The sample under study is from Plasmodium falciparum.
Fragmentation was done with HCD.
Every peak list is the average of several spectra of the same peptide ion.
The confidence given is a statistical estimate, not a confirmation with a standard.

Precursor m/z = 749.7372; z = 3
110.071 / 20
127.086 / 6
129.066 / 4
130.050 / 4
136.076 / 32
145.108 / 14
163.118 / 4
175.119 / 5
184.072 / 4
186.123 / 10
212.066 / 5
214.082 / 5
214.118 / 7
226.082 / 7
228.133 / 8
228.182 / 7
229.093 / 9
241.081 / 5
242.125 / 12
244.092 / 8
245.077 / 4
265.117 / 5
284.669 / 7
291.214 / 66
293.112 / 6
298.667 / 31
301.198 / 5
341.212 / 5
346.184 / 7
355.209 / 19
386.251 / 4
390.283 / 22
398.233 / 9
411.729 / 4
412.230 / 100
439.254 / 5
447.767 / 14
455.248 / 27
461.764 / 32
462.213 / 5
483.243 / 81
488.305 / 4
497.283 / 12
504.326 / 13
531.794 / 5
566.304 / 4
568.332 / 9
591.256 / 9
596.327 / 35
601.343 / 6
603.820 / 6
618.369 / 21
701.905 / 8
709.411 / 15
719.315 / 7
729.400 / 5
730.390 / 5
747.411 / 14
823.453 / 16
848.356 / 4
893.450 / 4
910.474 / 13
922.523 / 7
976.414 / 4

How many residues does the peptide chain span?
Its length is 18 residues.

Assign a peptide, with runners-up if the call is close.
(+144.10)-SNHIINVASSGLYENNVK(+144.10) (prob. 0.99)

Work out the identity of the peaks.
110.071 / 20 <imm(H)>
127.086 / 6 <none>
129.066 / 4 <none>
130.050 / 4 <none>
136.076 / 32 <imm(Y)>
145.108 / 14 <intact tag>
163.118 / 4 <none>
175.119 / 5 <none>
184.072 / 4 <none>
186.123 / 10 <internal NV-CO>
212.066 / 5 <none>
214.082 / 5 <none>
214.118 / 7 <internal NV>
226.082 / 7 <internal EN-H2O>
228.133 / 8 <internal IN>
228.182 / 7 <none>
229.093 / 9 <internal NN>
241.081 / 5 <none>
242.125 / 12 <b(3)++>
244.092 / 8 <internal EN>
245.077 / 4 <none>
265.117 / 5 <internal YE-CO>
284.669 / 7 <none>
291.214 / 66 <y(1)>
293.112 / 6 <internal YE>
298.667 / 31 <b(4)++>
301.198 / 5 <none>
341.212 / 5 <internal IIN>
346.184 / 7 <b(2)>
355.209 / 19 <b(5)++>
386.251 / 4 <none>
390.283 / 22 <y(2)>
398.233 / 9 <internal INVA>
411.729 / 4 <none>
412.230 / 100 <b(6)++>
439.254 / 5 <none>
447.767 / 14 <none>
455.248 / 27 <a(3)>
461.764 / 32 <b(7)++>
462.213 / 5 <none>
483.243 / 81 <b(3)>
488.305 / 4 <none>
497.283 / 12 <b(8)++>
504.326 / 13 <y(3)>
531.794 / 5 <b(9)-H2O++>
566.304 / 4 <none>
568.332 / 9 <a(4)>
591.256 / 9 <none>
596.327 / 35 <b(4)>
601.343 / 6 <y(4)-NH3>
603.820 / 6 <b(11)-H2O++>
618.369 / 21 <y(4)>
701.905 / 8 <none>
709.411 / 15 <b(5)>
719.315 / 7 <none>
729.400 / 5 <y(5)-H2O>
730.390 / 5 <y(5)-NH3>
747.411 / 14 <y(5)>
823.453 / 16 <b(6)>
848.356 / 4 <none>
893.450 / 4 <y(6)-NH3>
910.474 / 13 <y(6)>
922.523 / 7 <b(7)>
976.414 / 4 <none>

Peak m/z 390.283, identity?
Identity of m/z 390.283: y(2) - the last 2 residues (VK), charge 1+.

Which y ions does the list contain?
y1, y2, y3, y4, y5 and y6.